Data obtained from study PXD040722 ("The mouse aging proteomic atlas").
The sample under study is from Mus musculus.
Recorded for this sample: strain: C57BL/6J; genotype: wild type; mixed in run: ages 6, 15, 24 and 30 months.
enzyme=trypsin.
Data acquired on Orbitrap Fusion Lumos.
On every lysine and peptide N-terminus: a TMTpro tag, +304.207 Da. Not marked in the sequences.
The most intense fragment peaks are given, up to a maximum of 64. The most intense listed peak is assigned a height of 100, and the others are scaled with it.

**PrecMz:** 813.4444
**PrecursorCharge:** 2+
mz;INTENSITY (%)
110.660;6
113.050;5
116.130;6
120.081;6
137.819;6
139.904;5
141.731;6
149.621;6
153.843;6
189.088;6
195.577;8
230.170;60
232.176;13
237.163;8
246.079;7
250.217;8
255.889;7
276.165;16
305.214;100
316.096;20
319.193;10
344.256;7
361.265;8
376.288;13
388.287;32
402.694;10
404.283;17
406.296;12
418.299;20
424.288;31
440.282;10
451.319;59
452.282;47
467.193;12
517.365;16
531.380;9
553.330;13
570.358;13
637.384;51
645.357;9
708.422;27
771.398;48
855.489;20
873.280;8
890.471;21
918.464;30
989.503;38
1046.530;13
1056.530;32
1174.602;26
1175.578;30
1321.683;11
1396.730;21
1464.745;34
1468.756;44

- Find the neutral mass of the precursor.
  Taking the proton mass 1.00728 off the m/z and then multiplying by 2 gives 1624.874 Da.

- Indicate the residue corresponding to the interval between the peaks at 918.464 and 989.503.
  The gap amounts to 71.039; the matching residue is alanine (A) at residue mass 71.037.

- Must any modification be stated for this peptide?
  Yes, it bears dioxidation on W3.

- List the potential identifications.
  FTW(+31.99)FAGEK
ID confidence: 0.90

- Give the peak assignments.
  305.214 whole tag, 451.319 y1+, 637.384 y3+, 771.398 b3+, 452.282 b1+, 989.503 b5+, 1056.530 y6-NH3+, 424.288 a1+, 918.464 b4+, 1175.578 b7+, 708.422 y4+, 1174.602 y7+, 890.471 a4+, 855.489 y5+, 1046.530 b6+, 553.330 b2+, 467.193 internal-TW(+31.99)F, 120.081 immonium F

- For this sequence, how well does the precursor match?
  A theoretical m/z of 813.4446 puts the error at -0.2 ppm.